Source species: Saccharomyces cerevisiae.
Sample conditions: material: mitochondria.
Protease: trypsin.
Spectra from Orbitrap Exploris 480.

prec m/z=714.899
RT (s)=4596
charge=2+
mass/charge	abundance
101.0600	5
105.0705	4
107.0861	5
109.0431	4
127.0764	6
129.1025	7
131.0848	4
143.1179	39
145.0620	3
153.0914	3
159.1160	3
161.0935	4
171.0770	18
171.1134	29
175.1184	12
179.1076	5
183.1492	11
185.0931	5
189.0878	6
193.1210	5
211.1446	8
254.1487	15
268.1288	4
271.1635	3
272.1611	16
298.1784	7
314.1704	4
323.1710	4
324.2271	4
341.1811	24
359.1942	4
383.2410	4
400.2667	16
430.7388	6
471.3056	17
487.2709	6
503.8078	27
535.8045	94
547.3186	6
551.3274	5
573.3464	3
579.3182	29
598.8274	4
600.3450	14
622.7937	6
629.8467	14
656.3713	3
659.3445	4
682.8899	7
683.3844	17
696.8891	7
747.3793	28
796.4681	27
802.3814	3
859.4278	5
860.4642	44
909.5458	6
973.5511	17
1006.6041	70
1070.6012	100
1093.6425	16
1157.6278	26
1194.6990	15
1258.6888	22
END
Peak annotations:
175.12 y1 +R
400.27 y3 +PK
471.31 y4 +A
600.35 y5 +E
747.38 y6 +M(ox)
860.46 y7 +L
430.74 y7++
973.55 y8 +I
487.27 y8++
1070.60 y9 +P
535.80 y9++
1157.63 y10 +S
579.32 y10++
1258.69 y11 +T
629.85 y11++
171.11 b2 +GI
272.16 b3 +T
359.19 b4 +S
383.24 y3-NH3
683.38 y6-CH4SO
796.47 y7-CH4SO
909.55 y8-CH4SO
1006.60 y9-CH4SO
503.81 y9-CH4SO++
1093.64 y10-CH4SO
547.32 y10-CH4SO++
254.15 b3-H2O
341.18 b4-H2O
551.33 b6-H2O
143.12 a2
161.09 internal-TS-CO
171.08 internal-TS-H2O
183.15 internal-PI-CO
185.09 internal-SP
189.09 internal-TS
211.14 internal-PI
298.18 internal-SPI
324.23 internal-PIL
Best candidate: GITSPILM(ox)EAPKR [0.99]
Elemental formula: C62H109N17O19S | Matched intensity: 87% | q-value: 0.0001 | From protein: Mitochondrial 2-oxodicarboxylate carrier 1 (ODC1, Q03028) | Protein's organism: Saccharomyces cerevisiae